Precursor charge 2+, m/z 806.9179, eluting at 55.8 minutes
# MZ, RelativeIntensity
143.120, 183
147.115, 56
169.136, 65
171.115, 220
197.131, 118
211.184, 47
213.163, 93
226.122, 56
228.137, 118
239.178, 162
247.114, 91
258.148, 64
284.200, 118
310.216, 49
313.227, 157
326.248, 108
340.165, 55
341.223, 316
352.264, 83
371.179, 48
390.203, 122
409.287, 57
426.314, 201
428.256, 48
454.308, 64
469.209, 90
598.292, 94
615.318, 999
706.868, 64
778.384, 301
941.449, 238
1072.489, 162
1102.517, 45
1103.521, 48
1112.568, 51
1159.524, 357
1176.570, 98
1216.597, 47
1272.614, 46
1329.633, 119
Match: GLLGLSMYYPQNEK
Confidence: confident
Alternative assignments: none
PTMs: none
Formula: C73H113N17O22S
Share of listed intensity explained: 74%
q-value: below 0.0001
Marked peaks:
a2 143.120
y1 147.115
b2 171.115
PQ internal 226.122
y2-H2O 258.148
b3 284.200
a4 313.227
PQN internal 340.165
b4 341.223
y3 390.203
a5 426.314
b5 454.308
PQNE internal 469.209
y5-NH3 598.292
y5 615.318
y6 778.384
y7 941.449
y8 1072.489
y9 1159.524
y10 1272.614
y11 1329.633

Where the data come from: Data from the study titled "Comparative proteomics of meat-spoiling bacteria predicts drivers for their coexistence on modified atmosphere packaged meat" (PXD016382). The digest was prepared with trypsin. Setup: Q Exactive HF-X, HCD.